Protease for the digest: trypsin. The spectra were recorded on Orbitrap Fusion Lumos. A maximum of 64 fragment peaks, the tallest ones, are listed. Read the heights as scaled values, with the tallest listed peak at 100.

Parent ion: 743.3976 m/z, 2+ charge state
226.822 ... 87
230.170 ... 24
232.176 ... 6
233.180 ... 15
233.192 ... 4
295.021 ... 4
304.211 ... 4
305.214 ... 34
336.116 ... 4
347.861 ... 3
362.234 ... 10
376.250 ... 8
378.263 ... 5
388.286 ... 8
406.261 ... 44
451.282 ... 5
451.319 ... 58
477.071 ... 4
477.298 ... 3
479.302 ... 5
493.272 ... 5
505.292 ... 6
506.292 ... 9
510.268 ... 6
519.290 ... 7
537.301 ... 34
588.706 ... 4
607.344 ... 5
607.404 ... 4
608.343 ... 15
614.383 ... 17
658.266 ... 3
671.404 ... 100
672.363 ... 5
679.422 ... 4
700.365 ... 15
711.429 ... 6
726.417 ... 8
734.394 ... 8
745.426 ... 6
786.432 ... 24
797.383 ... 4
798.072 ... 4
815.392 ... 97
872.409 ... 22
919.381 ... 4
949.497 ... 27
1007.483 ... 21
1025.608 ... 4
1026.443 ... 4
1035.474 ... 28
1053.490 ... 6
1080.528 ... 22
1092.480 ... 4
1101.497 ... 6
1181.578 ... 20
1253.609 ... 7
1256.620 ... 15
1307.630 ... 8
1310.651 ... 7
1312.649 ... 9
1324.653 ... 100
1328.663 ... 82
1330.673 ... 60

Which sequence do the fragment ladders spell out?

Precursor: m/z 743.3976; charge: 2+; neutral mass: 1484.781 Da.

y series, C-terminal residue first, counted from water plus a proton (19.018):
y1 451.319: +432.301 = K(+304.21)
y2 614.383: +163.064 = Y
y3 671.404: +57.021 = G
y4 786.432: +115.028 = D
y5 949.497: +163.065 = Y
y6 1080.528: +131.031 = M
Mass difference, last y ion to MH+: 405.26 = T with the terminal +304.21

b series, N-terminal end first, starting from the mass of a proton (1.007):
b1 406.261: +405.254 = T with the terminal +304.21
b2 537.301: +131.040 = M
b3 700.365: +163.064 = Y
b4 815.392: +115.027 = D
b5 872.409: +57.017 = G
b6 1035.474: +163.065 = Y
Beyond the last b ion, up to the whole peptide (MH+, less water): 432.30 = K(+304.21)

(tmtpro)-TMYDGYK(tmtpro) is the matched peptide, and its calculated mass is 1484.783 Da.

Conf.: 99%
Peaks accounted for: y3 671.40; b4 815.39; y1 451.32; b1 406.26; b2 537.30; whole tag 305.21; b6 1035.47; y5 949.50; y4 786.43; y6 1080.53; b5 872.41; a6 1007.48; y2 614.38; b3 700.37; p-H2O++ 734.39; b2-H2O 519.29; a3 672.36; a1 378.26; b4-H2O 797.38; YDG internal 336.12